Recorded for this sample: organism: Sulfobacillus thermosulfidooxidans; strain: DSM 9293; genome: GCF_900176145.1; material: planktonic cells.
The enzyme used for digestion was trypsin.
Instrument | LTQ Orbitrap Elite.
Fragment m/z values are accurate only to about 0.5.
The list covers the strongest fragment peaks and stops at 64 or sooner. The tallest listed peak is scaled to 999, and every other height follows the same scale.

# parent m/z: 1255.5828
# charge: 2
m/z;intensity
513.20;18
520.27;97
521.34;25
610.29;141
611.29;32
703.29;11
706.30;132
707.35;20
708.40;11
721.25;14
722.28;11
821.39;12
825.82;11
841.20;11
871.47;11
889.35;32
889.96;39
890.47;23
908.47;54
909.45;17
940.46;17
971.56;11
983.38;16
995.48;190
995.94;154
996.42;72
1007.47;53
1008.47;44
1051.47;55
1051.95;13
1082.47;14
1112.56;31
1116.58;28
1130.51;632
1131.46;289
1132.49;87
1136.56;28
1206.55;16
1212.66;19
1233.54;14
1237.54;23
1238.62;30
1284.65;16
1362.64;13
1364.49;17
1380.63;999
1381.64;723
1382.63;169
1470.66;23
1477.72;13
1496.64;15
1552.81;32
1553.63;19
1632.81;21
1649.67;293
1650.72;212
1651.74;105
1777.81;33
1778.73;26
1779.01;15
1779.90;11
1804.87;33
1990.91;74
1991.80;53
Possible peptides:
- MFIEPDKPGDPFEVSDADTMLR (confidence 99%)
Chemical formula: C110H168N26O37S2 | Calculated mass: 2509.1505 Da | Share of listed intensity explained: 76% | Backbone bonds with an ion: 12 of 21
Peak identities: y4 = 520.27; y6 = 706.30; y6 M+1 = 707.35; y7 = 821.39; y16^2 = 889.35; y8 = 908.47; y8 M+1 = 909.45; b8-H2O = 940.46; y18^2 = 995.48; y9 = 1007.47; b10-H2O = 1112.56; y20^2 = 1116.58; b10 = 1130.51; b10 M+1 = 1131.46; y10 = 1136.56; y12-H2O = 1362.64; y12 = 1380.63; y12 M+1 = 1381.64; y14 = 1552.81; y14 M+1 = 1553.63; y15-NH3 = 1632.81; y15 = 1649.67; y15 M+1 = 1650.72; y16 = 1777.81; y16 M+1 = 1778.73; b16 = 1804.87; b18 = 1990.91; b18 M+1 = 1991.80